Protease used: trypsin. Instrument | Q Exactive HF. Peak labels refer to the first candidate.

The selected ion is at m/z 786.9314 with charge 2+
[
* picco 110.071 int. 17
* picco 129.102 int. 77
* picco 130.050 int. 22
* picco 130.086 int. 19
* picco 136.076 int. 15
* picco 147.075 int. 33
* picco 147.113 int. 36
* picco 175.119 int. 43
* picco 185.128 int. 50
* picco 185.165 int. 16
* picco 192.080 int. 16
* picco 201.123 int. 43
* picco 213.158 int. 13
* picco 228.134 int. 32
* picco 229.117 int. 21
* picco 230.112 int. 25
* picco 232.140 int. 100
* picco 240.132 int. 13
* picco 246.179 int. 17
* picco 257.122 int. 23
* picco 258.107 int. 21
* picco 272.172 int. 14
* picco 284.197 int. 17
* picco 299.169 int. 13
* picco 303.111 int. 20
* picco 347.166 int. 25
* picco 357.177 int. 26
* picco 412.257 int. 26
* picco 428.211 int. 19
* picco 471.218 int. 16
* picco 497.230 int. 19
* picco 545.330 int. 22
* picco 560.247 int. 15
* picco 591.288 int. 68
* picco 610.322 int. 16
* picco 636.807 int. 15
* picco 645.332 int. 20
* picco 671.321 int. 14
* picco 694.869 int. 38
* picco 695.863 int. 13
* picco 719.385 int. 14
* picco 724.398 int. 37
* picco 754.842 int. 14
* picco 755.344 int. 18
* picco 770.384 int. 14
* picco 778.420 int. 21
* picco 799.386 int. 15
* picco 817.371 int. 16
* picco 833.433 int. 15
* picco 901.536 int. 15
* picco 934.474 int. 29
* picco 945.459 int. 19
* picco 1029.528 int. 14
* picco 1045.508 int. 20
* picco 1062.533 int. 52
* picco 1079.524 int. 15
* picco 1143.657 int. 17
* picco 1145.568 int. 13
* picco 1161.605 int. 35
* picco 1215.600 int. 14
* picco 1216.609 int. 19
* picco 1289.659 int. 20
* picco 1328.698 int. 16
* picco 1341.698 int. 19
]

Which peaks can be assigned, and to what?
y1 175.12, b2 185.13, y2 232.14, b3 284.20, int AVQ 299.17, y3 347.17, b4 412.26, y5 591.29, y11^2 645.33, y12^2 694.87, y6 719.39, p-NH3^2 778.42, y7 833.43, y8 934.47, y9-NH3 1045.51, y9 1062.53, y10 1161.61, y11 1289.66

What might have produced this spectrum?
IAVQVQTNKPFN(+0.98)GR (99%)

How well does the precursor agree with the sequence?
The calculated m/z equals 786.9283; accordingly, the error equals +4.0 ppm.

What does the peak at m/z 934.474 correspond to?
The peak at m/z 934.474 belongs to y8, i.e. the last 8 residues (TNKPFNGR), charge 1+.